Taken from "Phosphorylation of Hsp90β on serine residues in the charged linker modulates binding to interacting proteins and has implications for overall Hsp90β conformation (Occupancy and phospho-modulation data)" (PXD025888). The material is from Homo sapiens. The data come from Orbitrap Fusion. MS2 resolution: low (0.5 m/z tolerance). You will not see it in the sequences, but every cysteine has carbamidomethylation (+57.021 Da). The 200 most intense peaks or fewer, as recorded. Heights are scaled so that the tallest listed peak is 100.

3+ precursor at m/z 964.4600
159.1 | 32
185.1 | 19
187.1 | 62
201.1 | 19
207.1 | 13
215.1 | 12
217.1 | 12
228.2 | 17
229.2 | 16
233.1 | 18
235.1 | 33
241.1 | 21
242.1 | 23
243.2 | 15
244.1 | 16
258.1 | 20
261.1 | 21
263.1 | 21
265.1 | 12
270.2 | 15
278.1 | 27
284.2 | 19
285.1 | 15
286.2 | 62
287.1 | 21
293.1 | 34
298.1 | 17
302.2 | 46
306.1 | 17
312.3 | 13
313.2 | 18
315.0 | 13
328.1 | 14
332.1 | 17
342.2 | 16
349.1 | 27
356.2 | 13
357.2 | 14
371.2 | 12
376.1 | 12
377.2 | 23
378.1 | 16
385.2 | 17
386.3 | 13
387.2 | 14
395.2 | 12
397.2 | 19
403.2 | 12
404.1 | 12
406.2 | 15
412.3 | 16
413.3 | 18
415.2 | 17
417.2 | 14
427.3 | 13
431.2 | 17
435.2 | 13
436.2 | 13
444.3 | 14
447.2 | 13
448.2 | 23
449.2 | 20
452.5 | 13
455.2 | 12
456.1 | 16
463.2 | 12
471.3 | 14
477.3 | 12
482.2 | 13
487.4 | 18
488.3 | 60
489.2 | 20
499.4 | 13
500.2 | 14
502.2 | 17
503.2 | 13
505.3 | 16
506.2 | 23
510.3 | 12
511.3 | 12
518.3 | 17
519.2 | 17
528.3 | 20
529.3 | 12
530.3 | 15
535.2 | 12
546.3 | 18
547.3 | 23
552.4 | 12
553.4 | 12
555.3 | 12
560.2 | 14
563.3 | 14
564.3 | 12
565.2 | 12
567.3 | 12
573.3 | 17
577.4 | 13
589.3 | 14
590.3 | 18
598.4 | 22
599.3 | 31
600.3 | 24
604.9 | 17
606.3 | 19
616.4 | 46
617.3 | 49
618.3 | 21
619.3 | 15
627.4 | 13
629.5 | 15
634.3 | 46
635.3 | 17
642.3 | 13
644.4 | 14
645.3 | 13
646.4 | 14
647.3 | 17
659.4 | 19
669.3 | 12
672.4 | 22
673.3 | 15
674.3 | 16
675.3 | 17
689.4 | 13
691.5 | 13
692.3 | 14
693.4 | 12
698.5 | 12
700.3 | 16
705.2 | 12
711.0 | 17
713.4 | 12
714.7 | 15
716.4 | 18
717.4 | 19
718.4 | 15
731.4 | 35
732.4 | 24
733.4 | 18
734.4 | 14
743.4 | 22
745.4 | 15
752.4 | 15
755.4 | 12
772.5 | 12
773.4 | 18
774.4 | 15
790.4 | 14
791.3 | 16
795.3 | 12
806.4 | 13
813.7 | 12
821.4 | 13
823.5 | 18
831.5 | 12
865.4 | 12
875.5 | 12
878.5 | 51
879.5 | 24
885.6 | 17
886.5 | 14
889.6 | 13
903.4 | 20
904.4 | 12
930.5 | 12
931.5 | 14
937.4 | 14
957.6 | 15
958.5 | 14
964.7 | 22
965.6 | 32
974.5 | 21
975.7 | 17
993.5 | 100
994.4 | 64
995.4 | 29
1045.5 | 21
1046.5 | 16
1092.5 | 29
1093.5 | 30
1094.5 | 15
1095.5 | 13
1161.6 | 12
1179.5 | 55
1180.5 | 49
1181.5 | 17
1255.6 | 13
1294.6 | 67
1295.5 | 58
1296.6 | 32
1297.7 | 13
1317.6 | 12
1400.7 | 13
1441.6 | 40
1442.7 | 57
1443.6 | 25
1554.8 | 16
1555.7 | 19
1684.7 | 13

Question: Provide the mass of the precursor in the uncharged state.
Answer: The m/z less the proton mass (1.00728), all multiplied by 3, is 2890.358 Da.

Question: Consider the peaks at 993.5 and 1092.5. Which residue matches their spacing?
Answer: A difference of 99.0 is observed; it matches valine (V), residue mass 99.1.

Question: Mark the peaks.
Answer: y2 302.2 | y3 488.3 | y4 616.4 | y5 731.4 | y6 878.5 | y7 993.5 | y8 1092.5 | y9 1179.5 | y10 1294.6 | y11 1441.6 | y12 1554.8 | b2 187.1 | b3 286.2 | b5 563.3 | b6 634.3 | b8 790.4 | b9 903.4 | b10 974.5 | b11 1045.5 | b12++ 604.9 | b13++ 669.3 | y2-H2O 284.2 | y4-NH3 599.3 | y5-H2O 713.4 | y9-H2O 1161.6 | b4-H2O 431.2 | b5-NH3 546.3 | b6-NH3 617.3 | b7-NH3 716.4 | b8-NH3 773.4 | immonium W 159.1 | y3 isotope 489.2 | b6-NH3 isotope 618.3 | b6 isotope 635.3 | y6 isotope 879.5 | b9 isotope 904.4 | y7 isotope 994.4 | b11 isotope 1046.5 | y9 isotope 1180.5 | y10 isotope 1295.5 | y12 isotope 1555.7

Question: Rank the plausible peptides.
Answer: DAVYNAVGLAAYELFDSVDFDQWFK(+8.01)
Conf.: 0.99

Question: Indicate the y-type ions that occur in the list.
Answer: y2, y3, y4, y5, y6, y7, y8, y9, y10, y11 and y12.